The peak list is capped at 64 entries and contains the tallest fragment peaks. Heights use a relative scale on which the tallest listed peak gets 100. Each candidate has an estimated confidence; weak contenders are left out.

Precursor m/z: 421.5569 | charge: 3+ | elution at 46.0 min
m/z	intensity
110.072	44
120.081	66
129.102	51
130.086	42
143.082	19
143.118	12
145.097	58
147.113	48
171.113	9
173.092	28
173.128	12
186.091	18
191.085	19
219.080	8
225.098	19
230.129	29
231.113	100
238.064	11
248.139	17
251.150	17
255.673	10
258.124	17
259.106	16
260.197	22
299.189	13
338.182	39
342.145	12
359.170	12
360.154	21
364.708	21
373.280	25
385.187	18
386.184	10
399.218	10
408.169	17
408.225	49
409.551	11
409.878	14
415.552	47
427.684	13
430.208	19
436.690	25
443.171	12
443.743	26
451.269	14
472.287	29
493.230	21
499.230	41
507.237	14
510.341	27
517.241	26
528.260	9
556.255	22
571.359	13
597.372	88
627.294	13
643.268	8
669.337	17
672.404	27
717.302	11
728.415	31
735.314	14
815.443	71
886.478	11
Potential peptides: {"QFTASMSHLLK": "99%"}
PTMs: none
Mass error: -0.0 ppm
Share of listed intensity explained: 68%
Observed mass: 1261.649 Da
Residues the ladder does not order: Q1-T3
Ion assignments: imm H at 110.072; imm F at 120.081; y1-H2O at 129.102; y1-NH3 at 130.086; internal-TA-CO at 145.097; y1 at 147.113; internal-TA at 173.092; internal-SM-CO at 191.085; internal-SM at 219.080; internal-SH at 225.098; a2 at 248.139; internal-HL at 251.150; y4(2+) at 255.673; b2-H2O at 258.124; b2-NH3 at 259.106; y2 at 260.197; y5(2+) at 299.189; internal-SHL at 338.182; b3-H2O at 359.170; b3-NH3 at 360.154; y6(2+) at 364.708; y3 at 373.280; y7-H2O(2+) at 399.218; y7(2+) at 408.225; p-H2O(3+) at 415.552; b4-H2O at 430.208; b8-H2O(2+) at 436.690; internal-SMSH at 443.171; y8(2+) at 443.743; internal-SHLL at 451.269; b9-H2O(2+) at 493.230; y4 at 510.341; b5-H2O at 517.241; y5 at 597.372; y6 at 728.415; b7-H2O at 735.314; y7 at 815.443; y8 at 886.478

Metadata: Material from Homo sapiens was analysed. How were the ions fragmented? By HCD.